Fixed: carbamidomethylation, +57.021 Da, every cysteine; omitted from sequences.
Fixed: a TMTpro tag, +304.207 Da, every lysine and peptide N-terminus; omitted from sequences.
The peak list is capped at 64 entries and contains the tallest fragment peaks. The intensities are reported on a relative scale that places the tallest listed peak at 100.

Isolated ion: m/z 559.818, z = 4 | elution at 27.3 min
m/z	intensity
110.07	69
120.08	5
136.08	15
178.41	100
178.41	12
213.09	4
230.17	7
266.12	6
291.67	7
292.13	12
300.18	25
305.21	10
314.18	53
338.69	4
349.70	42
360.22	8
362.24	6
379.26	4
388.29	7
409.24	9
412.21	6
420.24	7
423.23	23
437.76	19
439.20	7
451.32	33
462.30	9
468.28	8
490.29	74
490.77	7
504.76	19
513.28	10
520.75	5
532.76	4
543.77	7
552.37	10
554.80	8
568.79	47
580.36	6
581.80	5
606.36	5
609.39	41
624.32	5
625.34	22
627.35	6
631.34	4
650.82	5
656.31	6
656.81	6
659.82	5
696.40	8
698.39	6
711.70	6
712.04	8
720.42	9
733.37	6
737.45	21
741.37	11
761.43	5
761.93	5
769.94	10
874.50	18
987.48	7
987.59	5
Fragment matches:
* 451.32 = y1 +K
* 552.37 = y2 +T
* 609.39 = y3 +G
* 737.45 = y4 +Q
* 874.50 = y5 +H
* 437.76 = y5^2
* 987.59 = y6 +I
* 696.40 = y9^2 +YQL
* 769.94 = y10^2 +F
* 362.24 = b1 +G
* 490.29 = b2 +Q
* 627.35 = b3 +H
* 314.18 = b3^2
* 698.39 = b4 +A
* 349.70 = b4^2
* 423.23 = b5^2 +F
* 504.76 = b6^2 +Y
* 568.79 = b7^2 +Q
* 625.34 = b8^2 +L
* 720.42 = y4-NH3
* 360.22 = y4-H2O^2
* 606.36 = y8-NH3^2
* 462.30 = a2
* 266.12 = int(QH)
* 292.13 = int(YQ)
* 439.20 = int(FYQ)
* 110.07 = imm(H)
* 120.08 = imm(F)
* 136.08 = imm(Y)
* 305.21 = cleaved tag
Leading candidate: GQHAFYQLIHQGTK
ID confidence: confident, 99%
Mods: only the fixed ones | Theoretical neutral mass: 2235.2410 Da | Protein match: Glucose-6-phosphate isomerase (GPI, P06744) | Protein positions: 387-400 | Protein's organism: Homo sapiens | Peptide ends: one end was not made by the enzyme | Order taken from the database: none

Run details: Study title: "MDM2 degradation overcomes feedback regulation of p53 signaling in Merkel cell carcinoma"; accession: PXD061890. Species of origin: Homo sapiens. Cleavage enzyme: trypsin. Fragmentation: HCD; instrument: Orbitrap Fusion Lumos.